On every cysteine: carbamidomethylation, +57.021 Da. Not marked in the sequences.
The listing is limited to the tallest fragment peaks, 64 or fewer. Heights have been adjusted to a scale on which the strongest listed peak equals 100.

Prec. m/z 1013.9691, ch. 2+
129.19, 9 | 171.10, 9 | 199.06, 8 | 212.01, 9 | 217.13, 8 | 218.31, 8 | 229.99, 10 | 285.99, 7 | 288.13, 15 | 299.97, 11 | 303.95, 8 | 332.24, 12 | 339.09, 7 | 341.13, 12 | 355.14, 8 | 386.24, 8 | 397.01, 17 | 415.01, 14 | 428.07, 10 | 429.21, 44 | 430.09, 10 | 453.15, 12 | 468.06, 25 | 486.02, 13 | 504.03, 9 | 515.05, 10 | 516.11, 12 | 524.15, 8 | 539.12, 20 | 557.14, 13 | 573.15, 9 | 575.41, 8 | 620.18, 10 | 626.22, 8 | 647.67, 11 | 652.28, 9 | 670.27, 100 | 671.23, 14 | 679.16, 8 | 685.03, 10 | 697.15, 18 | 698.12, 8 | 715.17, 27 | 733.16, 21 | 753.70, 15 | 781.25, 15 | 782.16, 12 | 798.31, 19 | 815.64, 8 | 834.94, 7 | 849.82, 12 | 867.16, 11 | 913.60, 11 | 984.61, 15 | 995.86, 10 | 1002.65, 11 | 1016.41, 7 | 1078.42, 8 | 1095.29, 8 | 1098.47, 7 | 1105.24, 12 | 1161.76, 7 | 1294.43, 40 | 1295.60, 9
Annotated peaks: 332.24 = y3; 429.21 = y4; 516.11 = y5; 573.15 = y6; 670.27 = y7; 798.31 = y8; 913.60 = y9; 984.61 = y10; 1098.47 = y11; 1294.43 = y13; 647.67 = y13(2+); 217.13 = b2; 504.03 = b5; 733.16 = b8; 652.28 = y7-H2O; 781.25 = y8-NH3; 199.06 = b2-H2O; 415.01 = b4-H2O; 486.02 = b5-H2O; 557.14 = b6-H2O; 715.17 = b8-H2O; 430.09 = y4 13C; 671.23 = y7 13C; 1295.60 = y13 13C
Putative IDs:
1. ESESAAGTPVNADQPGSPNAK (confident)
Modified residues: none
Formula: C82H131N25O35
Intensity explained: 52%
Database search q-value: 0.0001
Precursor neutral mass: 2025.924 Da

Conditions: Species listed for the study: Drosophila melanogaster and Homo sapiens. Sample conditions: strain: S2. The peptides result from digestion with trypsin. Mass spectrometer: Orbitrap Fusion. Fragment tolerance: 0.5 m/z.